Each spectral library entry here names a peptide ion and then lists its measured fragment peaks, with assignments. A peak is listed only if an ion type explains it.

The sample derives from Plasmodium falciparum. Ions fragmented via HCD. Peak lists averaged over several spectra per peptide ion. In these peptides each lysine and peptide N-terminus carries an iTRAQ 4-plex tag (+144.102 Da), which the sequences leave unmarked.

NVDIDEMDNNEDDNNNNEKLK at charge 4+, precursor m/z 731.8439
MZ:102.054; ab:12.7; label:immonium E
MZ:104.052; ab:19.9; label:immonium M
MZ:145.108; ab:16.9; label:whole tag
MZ:202.081; ab:4.8; label:internal-DN-CO
MZ:216.096; ab:5.6; label:internal-NE-CO
MZ:226.081; ab:5.3; label:internal-NE-H2O
MZ:229.092; ab:13.7; label:internal-NN
MZ:230.076; ab:11.8; label:internal-DN
MZ:244.091; ab:5.8; label:internal-NE
MZ:245.077; ab:16.3; label:internal-DE
MZ:247.074; ab:5.9; label:internal-MD
MZ:259.152; ab:20.8; label:b1
MZ:291.215; ab:40.5; label:y1
MZ:338.750; ab:8.7; label:y3^2+
MZ:358.221; ab:19.2; label:b2
MZ:404.300; ab:19.3; label:y2
MZ:460.294; ab:7.7; label:y5^2+
MZ:473.248; ab:100.0; label:b3
MZ:517.315; ab:12.5; label:y6^2+
MZ:558.333; ab:4.9; label:a4
MZ:574.336; ab:13.6; label:y7^2+
MZ:586.332; ab:35.9; label:b4
MZ:622.844; ab:11.4; label:y8-NH3^2+
MZ:631.357; ab:27.4; label:y8^2+
MZ:676.494; ab:10.7; label:y3
MZ:680.360; ab:8.5; label:y9-NH3^2+
MZ:688.871; ab:22.1; label:y9^2+
MZ:701.359; ab:68.9; label:b5
MZ:737.873; ab:13.5; label:y10-NH3^2+
MZ:746.385; ab:37.5; label:y10^2+
MZ:801.901; ab:10.1; label:y11-H2O^2+
MZ:802.401; ab:21.1; label:y11-NH3^2+
MZ:810.904; ab:18.7; label:y11^2+
MZ:830.402; ab:61.0; label:b6
MZ:859.419; ab:9.9; label:y12-NH3^2+
MZ:867.927; ab:9.2; label:y12^2+
MZ:916.435; ab:7.0; label:y13-NH3^2+
MZ:924.939; ab:5.3; label:y13^2+
MZ:973.949; ab:11.0; label:y14-NH3^2+
Conf.: 0.99

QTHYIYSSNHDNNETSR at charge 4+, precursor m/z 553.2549
MZ:101.071; ab:6.0; label:immonium Q
MZ:102.055; ab:4.7; label:immonium E
MZ:110.072; ab:54.1; label:immonium H
MZ:136.076; ab:100.0; label:immonium Y
MZ:145.109; ab:12.8; label:whole tag
MZ:158.093; ab:3.8; label:y1-NH3
MZ:175.120; ab:14.9; label:y1
MZ:223.109; ab:3.6; label:internal-YS-CO
MZ:229.094; ab:4.2; label:internal-NN
MZ:249.161; ab:13.6; label:internal-YI-CO
MZ:251.104; ab:3.6; label:internal-YS
MZ:252.111; ab:4.1; label:internal-NH
MZ:253.095; ab:3.3; label:internal-HD
MZ:256.143; ab:18.8; label:b3^2+
MZ:262.153; ab:3.8; label:y2
MZ:273.169; ab:7.8; label:b1
MZ:277.156; ab:4.3; label:internal-YI
MZ:337.675; ab:23.1; label:b4^2+
MZ:356.207; ab:3.2; label:b2-H2O
MZ:363.201; ab:9.0; label:y3
MZ:374.218; ab:7.7; label:b2
MZ:394.219; ab:13.2; label:b5^2+
MZ:475.748; ab:3.3; label:b6^2+
MZ:483.283; ab:14.5; label:a3
MZ:486.713; ab:10.3; label:y8^2+
MZ:492.244; ab:4.9; label:y4
MZ:493.272; ab:4.1; label:b3-H2O
MZ:511.278; ab:47.7; label:b3
MZ:543.736; ab:3.0; label:y9^2+
MZ:578.738; ab:5.0; label:y10-NH3^2+
MZ:587.252; ab:4.3; label:y10^2+
MZ:606.288; ab:7.3; label:y5
MZ:622.255; ab:8.3; label:y11-NH3^2+
MZ:630.767; ab:11.4; label:y11^2+
MZ:646.347; ab:6.3; label:a4
MZ:674.342; ab:13.2; label:b4
MZ:703.300; ab:6.1; label:y6-NH3
MZ:703.787; ab:10.5; label:y12-NH3^2+
MZ:712.300; ab:14.4; label:y12^2+
MZ:720.331; ab:19.7; label:y6
MZ:787.428; ab:3.0; label:b5
MZ:818.334; ab:4.1; label:y7-NH3
MZ:835.359; ab:21.8; label:y7
MZ:972.418; ab:5.9; label:y8
Conf.: 0.99

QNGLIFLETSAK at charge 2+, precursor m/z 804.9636
MZ:145.108; ab:48.1; label:whole tag
MZ:215.139; ab:3.5; label:internal-LE-CO
MZ:233.165; ab:8.4; label:internal-IF-CO
MZ:243.134; ab:4.2; label:internal-LE
MZ:245.173; ab:10.3; label:a1
MZ:261.160; ab:10.1; label:internal-IF
MZ:273.168; ab:26.4; label:b1
MZ:285.156; ab:10.3; label:internal-NGL
MZ:291.215; ab:100.0; label:y1
MZ:362.252; ab:34.3; label:y2
MZ:387.211; ab:10.5; label:b2
MZ:431.272; ab:4.3; label:y3-H2O
MZ:444.233; ab:45.6; label:b3
MZ:449.285; ab:30.6; label:y3
MZ:529.322; ab:39.8; label:a4
MZ:540.291; ab:7.8; label:b4-NH3
MZ:550.333; ab:35.7; label:y4
MZ:557.317; ab:66.5; label:b4
MZ:642.407; ab:5.3; label:a5
MZ:653.375; ab:5.4; label:b5-NH3
MZ:661.364; ab:7.9; label:y5-H2O
MZ:670.402; ab:32.3; label:b5
MZ:679.376; ab:19.3; label:y5
MZ:792.459; ab:17.0; label:y6
MZ:796.454; ab:4.0; label:precursor-NH3^2+
MZ:800.447; ab:3.6; label:b6-NH3
MZ:817.471; ab:13.7; label:b6
MZ:939.528; ab:23.3; label:y7
MZ:1052.612; ab:8.7; label:y8
Conf.: 0.99